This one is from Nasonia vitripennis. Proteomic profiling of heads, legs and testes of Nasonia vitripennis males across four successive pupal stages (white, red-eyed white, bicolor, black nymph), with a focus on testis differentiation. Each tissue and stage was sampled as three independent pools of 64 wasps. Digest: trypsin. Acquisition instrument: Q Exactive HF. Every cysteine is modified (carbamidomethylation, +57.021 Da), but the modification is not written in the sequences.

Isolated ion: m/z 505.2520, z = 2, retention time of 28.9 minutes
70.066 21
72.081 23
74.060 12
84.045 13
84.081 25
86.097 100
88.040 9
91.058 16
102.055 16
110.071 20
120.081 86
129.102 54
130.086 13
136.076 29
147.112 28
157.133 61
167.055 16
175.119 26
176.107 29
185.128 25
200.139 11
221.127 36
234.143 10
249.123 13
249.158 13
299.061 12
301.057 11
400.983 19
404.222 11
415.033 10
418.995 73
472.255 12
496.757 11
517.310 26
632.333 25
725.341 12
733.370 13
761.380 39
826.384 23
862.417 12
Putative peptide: FTEDIQTR
Confidence: 0.99
Monoisotopic mass: 1008.4876 Da | Precursor error: +1.8 ppm | Intensity explained: 42% | Bonds covered: 6 of 7 | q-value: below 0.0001 | Observed mass: 1008.489 Da
Matched peaks: y1 at 175.119, y3 at 404.222, y4 at 517.310, y5 at 632.333, y6 at 761.380, y7 at 862.417, b2 at 249.123, a2 at 221.127, immonium T at 74.060, immonium E-H2O at 84.045, immonium L/I at 86.097, immonium D at 88.040, immonium E at 102.055, immonium F at 120.081